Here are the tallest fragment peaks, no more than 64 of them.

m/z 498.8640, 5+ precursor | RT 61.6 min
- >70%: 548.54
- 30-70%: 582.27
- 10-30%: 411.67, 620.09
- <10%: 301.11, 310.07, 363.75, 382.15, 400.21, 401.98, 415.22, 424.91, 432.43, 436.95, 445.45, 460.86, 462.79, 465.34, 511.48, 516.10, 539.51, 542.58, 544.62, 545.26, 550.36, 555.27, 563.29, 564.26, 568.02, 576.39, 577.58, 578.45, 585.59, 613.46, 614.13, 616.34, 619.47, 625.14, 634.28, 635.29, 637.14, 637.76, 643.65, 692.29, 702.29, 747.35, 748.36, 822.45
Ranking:
  HYVYALTPGREDMKNVKRLAE (prob. 99%)
Molecular formula: C110H176N32O32S
Explained intensity: 61%
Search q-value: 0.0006
Precursor neutral mass: 2489.284 Da
Residues the ladder does not order: H1-V3, P8-E21
Fragment matches: 548.54 y14+++, 582.27 y15+++, 634.28 b5, 637.76 y17-H2O+++ or y17-NH3+++, 424.91 b7++, 747.35 b6, 563.29 b4, 635.29 b5 M+1, 400.21 b3, 748.36 b6 M+1, 564.26 b4 M+1

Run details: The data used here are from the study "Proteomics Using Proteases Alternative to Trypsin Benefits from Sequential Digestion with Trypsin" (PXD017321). The analysed material came from Schizosaccharomyces pombe OY26. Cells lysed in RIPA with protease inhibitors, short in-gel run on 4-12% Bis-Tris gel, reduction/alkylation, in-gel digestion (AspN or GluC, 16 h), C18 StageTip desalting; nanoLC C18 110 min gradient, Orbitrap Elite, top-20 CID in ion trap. Experimental condition: strain: oy26; material: whole cell lysate; extract: in-gel digest with GluC. Proteolysis was carried out with Glu-C. Recorded with CID fragmentation (instrument: LTQ Orbitrap Elite). Fragment m/z values are accurate only to about 0.5.